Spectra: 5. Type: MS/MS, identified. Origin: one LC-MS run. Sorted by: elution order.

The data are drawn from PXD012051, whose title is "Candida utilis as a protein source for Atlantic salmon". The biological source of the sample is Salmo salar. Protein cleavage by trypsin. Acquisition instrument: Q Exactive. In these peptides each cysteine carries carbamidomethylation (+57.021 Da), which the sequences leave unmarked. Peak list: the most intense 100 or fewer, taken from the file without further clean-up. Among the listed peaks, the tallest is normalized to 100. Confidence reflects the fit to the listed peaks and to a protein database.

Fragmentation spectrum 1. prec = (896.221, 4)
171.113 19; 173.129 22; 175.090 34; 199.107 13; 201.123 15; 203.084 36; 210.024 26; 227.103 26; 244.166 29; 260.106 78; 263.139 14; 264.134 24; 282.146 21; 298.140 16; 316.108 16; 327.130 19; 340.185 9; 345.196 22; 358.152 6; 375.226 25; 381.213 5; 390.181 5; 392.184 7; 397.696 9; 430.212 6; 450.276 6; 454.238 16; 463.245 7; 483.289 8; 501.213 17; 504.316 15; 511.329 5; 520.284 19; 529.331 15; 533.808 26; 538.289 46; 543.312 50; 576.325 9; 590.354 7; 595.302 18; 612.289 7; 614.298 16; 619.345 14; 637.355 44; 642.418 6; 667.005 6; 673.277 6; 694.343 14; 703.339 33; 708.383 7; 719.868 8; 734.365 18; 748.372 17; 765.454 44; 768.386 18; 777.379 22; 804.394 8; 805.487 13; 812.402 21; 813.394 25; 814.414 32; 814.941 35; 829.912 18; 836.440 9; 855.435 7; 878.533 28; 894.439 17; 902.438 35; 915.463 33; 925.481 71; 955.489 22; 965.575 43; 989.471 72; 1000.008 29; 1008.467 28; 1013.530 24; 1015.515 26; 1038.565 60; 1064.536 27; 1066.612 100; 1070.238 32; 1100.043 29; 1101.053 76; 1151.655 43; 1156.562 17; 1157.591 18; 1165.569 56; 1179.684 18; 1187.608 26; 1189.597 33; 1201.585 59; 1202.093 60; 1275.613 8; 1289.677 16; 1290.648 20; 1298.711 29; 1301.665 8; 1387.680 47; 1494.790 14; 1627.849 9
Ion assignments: y3 (375.226), y4 (538.289), y5 (637.355), y6 (765.454), y7 (878.533), y8 (965.575), y8 2+ (483.289), y9 (1066.612), y9 2+ (533.808), y10 (1179.684), y10 2+ (590.354), y13 (1494.790), b2 (203.084), b3 (260.106), b5 (430.212), b20 2+ (1101.053), b20 3+ (734.365), b21 2+ (1165.569), b21 3+ (777.379), y4-H2O (520.284), y5-H2O (619.345), b12-NH3 (1301.665), b14-NH3 2+ (768.386), b21-H2O 2+ (1156.562), a2 (175.090), internal YGH (358.152), internal YLD (392.184), internal IKVY (504.316)
Best match: MAGLGLYGHYVRPHVGTYLDEAITSIKVYLDK at M+2, probability 0.90

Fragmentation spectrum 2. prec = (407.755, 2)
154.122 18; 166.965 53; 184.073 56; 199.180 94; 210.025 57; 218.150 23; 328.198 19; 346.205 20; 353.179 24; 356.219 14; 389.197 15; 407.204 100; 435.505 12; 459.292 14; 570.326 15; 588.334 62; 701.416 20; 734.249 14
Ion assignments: y2 (218.150), y3 (346.205), y4 (459.292), y5 (588.334), y6 (701.416), b3 (356.219), y3-H2O (328.198), y5-H2O (570.326), a2 (199.180)
Best match: LLELQAK, probability 0.99

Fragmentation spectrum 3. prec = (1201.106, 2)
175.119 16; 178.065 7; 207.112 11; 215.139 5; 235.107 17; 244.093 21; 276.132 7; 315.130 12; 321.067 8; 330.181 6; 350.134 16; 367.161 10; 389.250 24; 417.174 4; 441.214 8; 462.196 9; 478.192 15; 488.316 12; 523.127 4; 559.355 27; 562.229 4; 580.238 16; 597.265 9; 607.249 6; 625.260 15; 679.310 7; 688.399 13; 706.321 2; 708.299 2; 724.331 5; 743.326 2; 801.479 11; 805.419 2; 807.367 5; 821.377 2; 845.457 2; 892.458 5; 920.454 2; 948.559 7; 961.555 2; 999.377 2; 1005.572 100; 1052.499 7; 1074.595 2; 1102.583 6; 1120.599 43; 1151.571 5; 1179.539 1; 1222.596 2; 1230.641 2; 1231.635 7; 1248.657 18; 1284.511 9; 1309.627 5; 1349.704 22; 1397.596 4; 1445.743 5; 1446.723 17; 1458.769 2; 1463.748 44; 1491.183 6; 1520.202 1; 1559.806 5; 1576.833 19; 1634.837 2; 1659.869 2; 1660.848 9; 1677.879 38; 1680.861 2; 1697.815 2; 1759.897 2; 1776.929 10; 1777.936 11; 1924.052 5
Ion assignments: y1 (175.119), y3 (389.250), y4 (488.316), y5 (559.355), y6 (688.399), y7 (801.479), y8 (948.559), y9 (1005.572), y10 (1120.599), y11 (1248.657), y12 (1349.704), y13 (1463.748), y14 (1576.833), y15 (1677.879), b2 (235.107), b3 (350.134), b4 (478.192), b5 (625.260), b6 (724.331), b9 (1052.499), y10-H2O (1102.583), y11-H2O (1230.641), y11-NH3 (1231.635), y13-H2O (1445.743), y13-NH3 (1446.723), y14-NH3 (1559.806), y15-H2O (1659.869), y15-NH3 (1660.848), b5-H2O (607.249), b6-H2O (706.321), b7-H2O (807.367), b8-H2O (920.454), a2 (207.112), a5 (597.265), internal TL (215.139), internal DQ (244.093), internal QF (276.132), internal ADQ (315.130), internal ADQF (462.196)
Best match: YADQFVTLNTQN[Deamidated]GFLEAVTLR, probability 0.99

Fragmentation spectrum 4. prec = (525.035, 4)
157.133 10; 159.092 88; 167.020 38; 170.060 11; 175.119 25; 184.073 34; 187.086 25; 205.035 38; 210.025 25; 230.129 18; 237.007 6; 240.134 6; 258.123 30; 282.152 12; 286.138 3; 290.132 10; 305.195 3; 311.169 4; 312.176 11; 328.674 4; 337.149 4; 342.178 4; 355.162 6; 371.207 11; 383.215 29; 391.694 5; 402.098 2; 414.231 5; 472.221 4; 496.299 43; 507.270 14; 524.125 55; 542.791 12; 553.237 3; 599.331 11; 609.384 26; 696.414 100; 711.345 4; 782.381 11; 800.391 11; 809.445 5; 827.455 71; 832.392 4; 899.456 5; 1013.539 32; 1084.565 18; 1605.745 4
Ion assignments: y1 (175.119), y2 (312.176), y3 (383.215), y4 (496.299), y5 (609.384), y5 2+ (305.195), y6 (696.414), y7 (827.455), y7 2+ (414.231), y8 (1013.539), y8 2+ (507.270), y9 (1084.565), y9 2+ (542.791), y10 2+ (599.331), b3 2+ (187.086), b7 (800.391), b8 (899.456), y7-H2O (809.445), b2-H2O (240.134), b3-H2O (355.162), b6-H2O (711.345), b7-H2O (782.381), b7-H2O 2+ (391.694), internal WA-CO (230.129), internal WA (258.123), internal DGL (286.138), internal LWA (371.207), internal DGLW (472.221), W immonium (159.092)
Best match: EKDGLWAVLAWMSILAHR at M+1, probability 0.99

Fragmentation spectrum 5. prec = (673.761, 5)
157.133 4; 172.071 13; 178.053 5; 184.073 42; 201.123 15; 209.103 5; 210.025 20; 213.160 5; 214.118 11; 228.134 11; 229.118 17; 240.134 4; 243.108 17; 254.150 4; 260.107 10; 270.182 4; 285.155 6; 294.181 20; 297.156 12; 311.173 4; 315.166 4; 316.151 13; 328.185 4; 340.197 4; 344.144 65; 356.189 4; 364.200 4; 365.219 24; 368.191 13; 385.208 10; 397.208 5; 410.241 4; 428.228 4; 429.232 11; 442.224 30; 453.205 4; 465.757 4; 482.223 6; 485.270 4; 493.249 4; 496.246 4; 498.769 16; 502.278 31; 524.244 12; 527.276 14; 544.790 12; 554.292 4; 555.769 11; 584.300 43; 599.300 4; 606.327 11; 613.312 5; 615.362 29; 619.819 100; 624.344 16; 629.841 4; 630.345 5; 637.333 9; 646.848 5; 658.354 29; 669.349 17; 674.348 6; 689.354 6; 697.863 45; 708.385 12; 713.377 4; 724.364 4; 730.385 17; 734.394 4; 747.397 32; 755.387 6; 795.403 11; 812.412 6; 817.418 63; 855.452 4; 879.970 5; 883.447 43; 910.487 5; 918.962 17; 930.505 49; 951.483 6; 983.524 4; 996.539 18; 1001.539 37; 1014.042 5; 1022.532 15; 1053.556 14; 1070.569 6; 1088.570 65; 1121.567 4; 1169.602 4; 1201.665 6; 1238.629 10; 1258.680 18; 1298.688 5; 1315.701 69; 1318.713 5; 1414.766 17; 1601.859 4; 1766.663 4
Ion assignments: y2 (294.181), y3 (365.219), y4 (502.278), y5 (615.362), y6 (730.385), y7 (817.418), y8 (930.505), y8 2+ (465.757), y9 (1001.539), y10 (1088.570), y10 2+ (544.790), y11 (1201.665), y12 (1258.680), y12 2+ (629.841), y13 (1315.701), y13 2+ (658.354), y14 (1414.766), y20 2+ (1014.042), b6 (624.344), b7 (755.387), b8 (812.412), b9 (883.447), b9 2+ (442.224), b10 (996.539), b10 2+ (498.769), b11 (1053.556), b11 2+ (527.276), b12 2+ (584.300), b13 (1238.629), b13 2+ (619.819), b14 2+ (669.349), b15 2+ (697.863), b16 2+ (747.397), b19 2+ (918.962), y9-H2O (983.524), y10-H2O (1070.569), y13-NH3 (1298.688), b5-H2O (493.249), b6-H2O (606.327), b15-NH3 2+ (689.354), a9 (855.452), internal GN (172.071), internal LS (201.123), internal HA (209.103), internal VI (213.160), internal VGG (214.118), internal AVG (228.134), internal ID (229.118), internal GNA (243.108), internal MGA (260.107), internal GVI (270.182), internal IGN (285.155), internal GGLS (315.166), internal LSD (316.151), internal VID (328.185), internal IDD (344.144), internal GVID (385.208), internal LSDL (429.232), y12 2+ isotope (630.345)
Best match: KHGSTIMGAIGNAVGVIDDLVGGLSALSDLHAFK at M+1, probability 0.99